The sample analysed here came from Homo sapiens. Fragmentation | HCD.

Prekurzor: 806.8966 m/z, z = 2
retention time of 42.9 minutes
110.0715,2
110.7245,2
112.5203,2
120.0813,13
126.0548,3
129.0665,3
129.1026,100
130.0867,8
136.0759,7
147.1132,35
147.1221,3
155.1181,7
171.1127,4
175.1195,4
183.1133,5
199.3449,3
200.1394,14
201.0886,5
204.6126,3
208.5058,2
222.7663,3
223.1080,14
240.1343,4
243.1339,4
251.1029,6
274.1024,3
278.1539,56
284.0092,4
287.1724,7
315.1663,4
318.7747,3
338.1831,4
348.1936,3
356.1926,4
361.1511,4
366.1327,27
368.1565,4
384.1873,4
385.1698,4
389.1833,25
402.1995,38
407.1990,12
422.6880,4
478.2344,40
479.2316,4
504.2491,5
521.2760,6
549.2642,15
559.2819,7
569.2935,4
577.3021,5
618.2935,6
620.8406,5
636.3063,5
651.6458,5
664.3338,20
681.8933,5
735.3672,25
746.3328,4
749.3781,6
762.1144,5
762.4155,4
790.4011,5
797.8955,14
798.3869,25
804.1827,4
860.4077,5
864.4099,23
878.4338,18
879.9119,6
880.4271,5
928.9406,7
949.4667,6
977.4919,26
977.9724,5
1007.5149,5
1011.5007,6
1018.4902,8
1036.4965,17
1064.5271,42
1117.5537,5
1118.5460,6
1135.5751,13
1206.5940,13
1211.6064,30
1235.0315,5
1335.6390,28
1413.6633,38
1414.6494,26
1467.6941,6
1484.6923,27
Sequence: KASDFSLEASVAEMK
Confidence in the match: probable, 90%
Other candidates: -
Theoretical neutral mass: 1611.7814 Da; Precursor mass error: -1.7 ppm; Intensity explained: 78%; Protein's organism: Homo sapiens; Residues whose order the peaks leave open: none
Ions assigned:
120.0813	Imm-F
129.1026	y1-H2O
130.0867	y1-NH3
147.1132	y1
171.1127	VA internal
183.1133	b2-NH3
200.1394	b2
201.0886	EA internal
243.1339	LE internal
274.1024	ASD internal
278.1539	y2
287.1724	b3
348.1936	FSL internal
384.1873	b4-H2O
385.1698	b4-NH3
389.1833	y3-H2O
402.1995	b4
407.1990	y3
478.2344	y4
521.2760	a5
549.2642	b5
559.2819	y5-H2O
577.3021	y5
618.2935	b6-H2O
636.3063	b6
664.3338	y6
735.3672	y7
749.3781	b7
797.8955	prec-H2O 2+
798.3869	prec-NH3 2+
860.4077	b8-H2O
864.4099	y8
878.4338	b8
949.4667	b9
977.4919	y9
1018.4902	b10-H2O
1036.4965	b10
1064.5271	y10
1117.5537	b11-H2O
1118.5460	b11-NH3
1135.5751	b11
1206.5940	b12
1211.6064	y11
1335.6390	b13
1413.6633	y13
1467.6941	y14-NH3
1484.6923	y14